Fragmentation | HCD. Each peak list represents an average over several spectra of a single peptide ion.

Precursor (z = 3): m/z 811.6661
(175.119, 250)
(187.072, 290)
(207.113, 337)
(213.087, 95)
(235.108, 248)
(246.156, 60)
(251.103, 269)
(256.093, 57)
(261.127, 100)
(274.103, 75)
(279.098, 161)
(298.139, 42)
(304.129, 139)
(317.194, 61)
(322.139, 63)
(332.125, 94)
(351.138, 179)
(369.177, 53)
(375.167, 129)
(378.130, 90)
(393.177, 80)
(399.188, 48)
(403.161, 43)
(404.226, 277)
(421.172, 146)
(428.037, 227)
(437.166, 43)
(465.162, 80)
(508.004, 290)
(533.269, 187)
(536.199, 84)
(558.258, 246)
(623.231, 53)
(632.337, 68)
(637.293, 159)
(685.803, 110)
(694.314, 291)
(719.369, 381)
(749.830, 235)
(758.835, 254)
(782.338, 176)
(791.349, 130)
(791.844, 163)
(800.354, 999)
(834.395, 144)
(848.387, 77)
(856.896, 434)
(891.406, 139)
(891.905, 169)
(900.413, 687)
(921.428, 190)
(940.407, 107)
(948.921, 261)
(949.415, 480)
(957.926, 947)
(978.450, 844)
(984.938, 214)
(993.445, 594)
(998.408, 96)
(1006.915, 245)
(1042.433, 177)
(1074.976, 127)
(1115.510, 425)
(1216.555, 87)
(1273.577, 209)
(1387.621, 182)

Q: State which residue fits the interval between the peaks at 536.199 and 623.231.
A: A residue mass of 87.032, that of serine (S), matches the observed gap of 87.032.

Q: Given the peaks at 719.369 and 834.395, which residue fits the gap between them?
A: The step is 115.026; aspartate (D) has residue mass 115.027 and matches it.

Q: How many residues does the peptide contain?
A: Residue count: 23.

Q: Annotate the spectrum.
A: 175.119 (y1+), 187.072 (b2+), 207.113 (YA-CO internal), 235.108 (YA internal), 246.156 (y2+), 251.103 (DY-CO internal), 256.093 (ADS-H2O internal), 274.103 (ADS internal), 279.098 (DY internal), 317.194 (y3+), 322.139 (a3+), 332.125 (b3-H2O+), 393.177 (a4+), 403.161 (b4-H2O+), 404.226 (y4+), 421.172 (b4+), 437.166 (YADS internal), 465.162 (DYAD internal), 533.269 (y5+), 536.199 (b5+), 558.258 (y11++), 623.231 (b6+), 632.337 (y6+), 637.293 (y13++), 685.803 (y14-NH3++), 694.314 (y14++), 719.369 (y7+), 749.830 (y15-H2O++), 758.835 (y15++), 800.354 (y16-H3PO4++), 834.395 (y8+), 856.896 (y17-H3PO4++), 900.413 (y18-H3PO4++), 921.428 (y9+), 957.926 (y19-H3PO4++), 978.450 (y10+), 993.445 (y20-H3PO4++), 998.408 (y19-NH3++), 1006.915 (y19++), 1042.433 (y20++), 1074.976 (y21-H3PO4++), 1115.510 (y11+), 1216.555 (y12+), 1273.577 (y13+), 1387.621 (y14+)

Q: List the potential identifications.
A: ADYADSLT[+79.9663]ENGTHGSDSVESAAR (near certain)

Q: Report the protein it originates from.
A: Nucleoside diphosphate kinase (ndk, P0A763), residues 105 to 127.

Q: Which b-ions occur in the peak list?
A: b2, b4, b5 and b6.

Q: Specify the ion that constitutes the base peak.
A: The annotation at m/z 800.354 is y16-H3PO4++, which stands for the last 16 residues (TENGTHGSDSVESAAR), charge 2+ after loss of phosphoric acid.